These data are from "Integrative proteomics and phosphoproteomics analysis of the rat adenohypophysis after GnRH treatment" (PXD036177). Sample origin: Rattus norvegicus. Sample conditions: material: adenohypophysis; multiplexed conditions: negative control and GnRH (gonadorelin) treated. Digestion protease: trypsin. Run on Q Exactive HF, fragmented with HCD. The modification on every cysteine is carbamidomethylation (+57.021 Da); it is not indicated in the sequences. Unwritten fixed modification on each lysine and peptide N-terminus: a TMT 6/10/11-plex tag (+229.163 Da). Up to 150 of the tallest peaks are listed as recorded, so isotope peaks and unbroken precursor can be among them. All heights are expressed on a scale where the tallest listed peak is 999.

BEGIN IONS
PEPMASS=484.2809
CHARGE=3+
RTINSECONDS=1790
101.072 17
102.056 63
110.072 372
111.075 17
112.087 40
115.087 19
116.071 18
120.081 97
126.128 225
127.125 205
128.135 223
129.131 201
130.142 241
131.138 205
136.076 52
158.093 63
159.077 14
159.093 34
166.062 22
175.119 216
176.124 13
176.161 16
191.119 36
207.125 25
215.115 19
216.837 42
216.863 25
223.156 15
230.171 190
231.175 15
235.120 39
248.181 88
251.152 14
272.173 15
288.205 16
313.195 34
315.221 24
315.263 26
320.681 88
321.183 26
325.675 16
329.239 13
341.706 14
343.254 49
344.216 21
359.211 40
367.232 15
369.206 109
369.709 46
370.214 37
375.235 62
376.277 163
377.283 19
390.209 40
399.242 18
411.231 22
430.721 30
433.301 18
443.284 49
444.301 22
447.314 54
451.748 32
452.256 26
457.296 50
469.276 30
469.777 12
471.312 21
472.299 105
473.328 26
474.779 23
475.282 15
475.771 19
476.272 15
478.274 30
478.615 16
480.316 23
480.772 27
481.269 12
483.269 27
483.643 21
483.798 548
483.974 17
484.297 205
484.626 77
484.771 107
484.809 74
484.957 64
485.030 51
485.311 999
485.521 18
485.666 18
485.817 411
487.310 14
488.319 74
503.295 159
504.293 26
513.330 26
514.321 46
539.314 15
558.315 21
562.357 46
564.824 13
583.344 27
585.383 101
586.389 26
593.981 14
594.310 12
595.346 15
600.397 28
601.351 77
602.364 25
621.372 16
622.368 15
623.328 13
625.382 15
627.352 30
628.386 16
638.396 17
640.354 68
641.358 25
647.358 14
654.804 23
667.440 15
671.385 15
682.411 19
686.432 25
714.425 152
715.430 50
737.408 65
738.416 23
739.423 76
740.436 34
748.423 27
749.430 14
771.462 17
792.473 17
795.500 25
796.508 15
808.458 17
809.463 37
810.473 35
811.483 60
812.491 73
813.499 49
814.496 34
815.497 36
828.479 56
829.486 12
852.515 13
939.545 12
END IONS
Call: EILEPHLNTR - 99%
Chemical formula: C61[13C]4H108N17[15N]O19
Monoisotopic mass: 1449.8143 Da
Precursor mass error: +4.5 ppm
Matched intensity: 39%
Bond coverage: 8 of 9
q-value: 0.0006
Precursor neutral mass: 1449.821 Da
Residues whose order the peaks leave open: N8-T9
Interpreted peaks: 110.072 imm(H), 130.142 reporter, 126.128 reporter, 128.135 reporter, 175.119 y1, 127.125 reporter, 131.138 reporter, 129.131 reporter, 230.171 whole tag, 503.295 y4, 714.425 b4, 369.206 y6++, 472.299 b2, 585.383 b3, 320.681 y5++, 640.354 y5, 737.408 y6, 102.056 imm(E), 158.093 y1-NH3, 811.483 b5, 715.430 b4 13C, 369.709 y6++ 13C, 359.211 b1, 390.209 y3, 112.087 imm(R-NH3), 370.214 y6++ 13C2, 478.274 prec-H2O+++, 586.389 b3 13C, 321.183 y5++ 13C, 641.358 y5 13C, 686.432 a4, 738.416 y6 13C, 444.301 a2, 111.075 imm(H) 13C, 231.175 whole tag 13C, 623.328 y5-NH3, 176.124 y1 13C